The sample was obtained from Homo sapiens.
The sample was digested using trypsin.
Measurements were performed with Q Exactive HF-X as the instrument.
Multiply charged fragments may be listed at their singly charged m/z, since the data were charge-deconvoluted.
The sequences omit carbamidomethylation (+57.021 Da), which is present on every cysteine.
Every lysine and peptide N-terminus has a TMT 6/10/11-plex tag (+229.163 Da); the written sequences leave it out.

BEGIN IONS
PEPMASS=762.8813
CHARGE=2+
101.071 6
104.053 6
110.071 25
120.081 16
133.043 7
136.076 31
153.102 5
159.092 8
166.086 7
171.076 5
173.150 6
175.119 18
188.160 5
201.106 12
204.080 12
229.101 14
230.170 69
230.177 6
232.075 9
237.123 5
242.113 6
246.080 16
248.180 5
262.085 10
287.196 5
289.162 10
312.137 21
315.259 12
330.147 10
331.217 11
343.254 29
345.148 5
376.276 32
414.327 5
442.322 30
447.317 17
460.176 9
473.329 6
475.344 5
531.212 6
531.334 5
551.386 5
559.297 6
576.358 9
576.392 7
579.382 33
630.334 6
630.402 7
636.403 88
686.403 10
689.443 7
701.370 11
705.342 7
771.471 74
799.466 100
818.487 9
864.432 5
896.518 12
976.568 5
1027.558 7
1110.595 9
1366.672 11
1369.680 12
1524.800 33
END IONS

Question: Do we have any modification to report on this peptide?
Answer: No, there is none to report.

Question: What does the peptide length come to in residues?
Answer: Number of residues: 11.

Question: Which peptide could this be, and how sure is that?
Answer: LVHGYPMTCAF (prob. 99%)

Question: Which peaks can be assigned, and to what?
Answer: 166.09 -> y1+ | 237.12 -> y2+ | 343.25 -> b1+ | 442.32 -> b2+ | 579.38 -> b3+ | 636.40 -> b4+ | 799.47 -> b5+ | 896.52 -> b6+ | 1027.56 -> b7+ | 1110.60 -> b8-H2O+ | 315.26 -> a1+ | 414.33 -> a2+ | 551.39 -> a3+ | 771.47 -> a5+ | 201.11 -> int PM-CO | 204.08 -> int CA-CO | 229.10 -> int PM | 232.08 -> int CA | 262.09 -> int TC | 312.14 -> int PMT-H2O | 330.15 -> int PMT | 104.05 -> Imm-M | 110.07 -> Imm-H | 120.08 -> Imm-F | 133.04 -> Imm-C(cam) | 136.08 -> Imm-Y | 230.17 -> cleaved tag

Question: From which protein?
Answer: Sulfotransferase 1B1 (SULT1B1, O43704), residues 14 to 24.